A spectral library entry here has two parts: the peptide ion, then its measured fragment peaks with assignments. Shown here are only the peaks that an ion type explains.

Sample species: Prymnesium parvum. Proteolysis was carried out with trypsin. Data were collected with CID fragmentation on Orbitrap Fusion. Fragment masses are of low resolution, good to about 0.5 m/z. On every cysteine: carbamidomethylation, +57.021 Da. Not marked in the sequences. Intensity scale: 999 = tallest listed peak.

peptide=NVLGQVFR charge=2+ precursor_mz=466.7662
m/z 719.5: 999 "y(6)"
m/z 214.1: 485 "b(2)"
m/z 186.2: 429 "a(2)"
m/z 720.5: 383 "y(6) 13C"
m/z 606.4: 347 "y(5)"
m/z 327.3: 296 "b(3)"
m/z 607.4: 139 "y(5) 13C"
m/z 457.8: 108 "precursor-H2O++"
m/z 322.2: 76 "y(2)"
m/z 611.3: 41 "b(6)"
m/z 175.1: 39 "y(1)"
m/z 549.3: 33 "y(4)"
Posterior probability: 0.99